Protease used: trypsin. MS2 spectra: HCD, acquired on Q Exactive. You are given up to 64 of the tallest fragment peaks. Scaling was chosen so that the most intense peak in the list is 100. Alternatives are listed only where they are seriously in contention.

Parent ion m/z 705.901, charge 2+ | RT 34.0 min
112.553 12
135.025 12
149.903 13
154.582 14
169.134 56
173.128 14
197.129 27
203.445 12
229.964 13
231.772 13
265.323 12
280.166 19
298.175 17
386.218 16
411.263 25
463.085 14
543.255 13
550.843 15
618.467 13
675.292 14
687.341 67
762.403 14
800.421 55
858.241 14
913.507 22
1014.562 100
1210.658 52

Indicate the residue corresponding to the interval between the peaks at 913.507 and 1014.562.
The distance between the peaks is 101.055, which fits the residue mass of threonine (T), 101.048.

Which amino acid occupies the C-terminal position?
Arginine (R).

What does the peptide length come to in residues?
13 residues.

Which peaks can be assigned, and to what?
386.218 is y_3; 687.341 is y_6; 800.421 is y_7; 913.507 is y_8; 1014.562 is y_9; 1210.658 is y_11; 298.175 is b_3; 280.166 is b_3-H2O; 173.128 is a_2; 169.134 is int PV-CO; 197.129 is int PV

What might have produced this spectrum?
SIPVTLIEATPNR
How sure: 99%

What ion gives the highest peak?
m/z 1014.562 corresponds to y_9, i.e. the last 9 residues (TLIEATPNR), charge 1+.

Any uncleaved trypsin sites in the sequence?
There are none.